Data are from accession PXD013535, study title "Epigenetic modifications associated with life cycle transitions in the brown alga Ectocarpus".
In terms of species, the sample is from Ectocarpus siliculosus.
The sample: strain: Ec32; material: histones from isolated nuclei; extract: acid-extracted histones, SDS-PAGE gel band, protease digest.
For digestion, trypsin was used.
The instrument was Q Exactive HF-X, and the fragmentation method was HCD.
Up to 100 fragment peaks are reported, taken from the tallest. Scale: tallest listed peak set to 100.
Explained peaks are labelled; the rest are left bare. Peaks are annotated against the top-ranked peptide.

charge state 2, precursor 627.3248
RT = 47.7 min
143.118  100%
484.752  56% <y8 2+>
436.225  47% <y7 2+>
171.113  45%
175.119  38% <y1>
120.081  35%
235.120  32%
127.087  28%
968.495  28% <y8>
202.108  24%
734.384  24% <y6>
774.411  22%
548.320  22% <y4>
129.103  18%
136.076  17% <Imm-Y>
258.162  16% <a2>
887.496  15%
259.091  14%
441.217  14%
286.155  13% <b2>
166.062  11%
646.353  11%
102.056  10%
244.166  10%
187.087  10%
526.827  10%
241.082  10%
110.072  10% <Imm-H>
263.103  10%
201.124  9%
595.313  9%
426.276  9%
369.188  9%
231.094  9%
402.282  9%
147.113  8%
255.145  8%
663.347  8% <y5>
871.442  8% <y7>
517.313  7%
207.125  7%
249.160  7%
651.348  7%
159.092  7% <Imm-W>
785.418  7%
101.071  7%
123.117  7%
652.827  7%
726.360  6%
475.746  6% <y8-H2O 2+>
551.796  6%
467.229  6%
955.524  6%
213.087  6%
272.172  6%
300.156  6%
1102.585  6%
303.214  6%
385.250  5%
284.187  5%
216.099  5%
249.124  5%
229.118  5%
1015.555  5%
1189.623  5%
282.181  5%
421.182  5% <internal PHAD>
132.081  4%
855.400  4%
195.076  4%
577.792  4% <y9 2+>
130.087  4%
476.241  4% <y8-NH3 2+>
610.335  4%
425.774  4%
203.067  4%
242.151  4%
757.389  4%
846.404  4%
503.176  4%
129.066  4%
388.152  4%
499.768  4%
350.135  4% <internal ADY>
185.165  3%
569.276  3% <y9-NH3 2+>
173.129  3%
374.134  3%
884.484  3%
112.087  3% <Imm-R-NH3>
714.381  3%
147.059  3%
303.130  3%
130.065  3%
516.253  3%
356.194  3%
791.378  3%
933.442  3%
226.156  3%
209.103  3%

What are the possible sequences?
VWPHADYPLR, very strong

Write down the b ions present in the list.
b2.

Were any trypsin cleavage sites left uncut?
Zero.

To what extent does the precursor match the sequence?
Referenced to the computed m/z of 627.3249, the error is -0.2 ppm.

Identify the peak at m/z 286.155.
The peak at m/z 286.155 is b2: the first 2 residues (VW), charge 1+.